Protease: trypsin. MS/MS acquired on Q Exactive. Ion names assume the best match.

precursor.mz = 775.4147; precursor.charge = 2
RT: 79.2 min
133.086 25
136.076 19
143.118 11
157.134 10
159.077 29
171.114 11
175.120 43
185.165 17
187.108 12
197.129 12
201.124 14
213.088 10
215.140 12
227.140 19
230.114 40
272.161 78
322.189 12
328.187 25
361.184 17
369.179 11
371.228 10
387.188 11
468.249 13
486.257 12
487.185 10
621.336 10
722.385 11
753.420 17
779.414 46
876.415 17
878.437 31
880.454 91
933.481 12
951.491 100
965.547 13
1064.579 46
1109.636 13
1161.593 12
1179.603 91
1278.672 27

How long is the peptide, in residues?
15 residues in total.

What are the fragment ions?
[(951.491, "y9"), (1179.603, "y11"), (880.454, "y8"), (272.161, "b3"), (779.414, "y7"), (1064.579, "y10"), (175.120, "y1"), (230.114, "ATG internal"), (159.077, "b2"), (1278.672, "y12"), (328.187, "LVD internal"), (361.184, "y3"), (753.420, "b8-H2O"), (468.249, "b5-H2O"), (1161.593, "y11-H2O"), (486.257, "b5"), (933.481, "y9-H2O"), (143.118, "IG-CO internal"), (722.385, "y6"), (171.114, "IG internal"), (371.228, "b4"), (621.336, "y5")]

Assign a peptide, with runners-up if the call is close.
SALVDLATGTFIGER
ID confidence: confident, 99%
Other candidates: none found

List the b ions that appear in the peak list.
b2, b3, b4 and b5.

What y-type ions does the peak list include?
y1, y3, y5, y6, y7, y8, y9, y10, y11 and y12.

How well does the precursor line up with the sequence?
The m/z calculates to 775.4147, so the error is 0.0 ppm.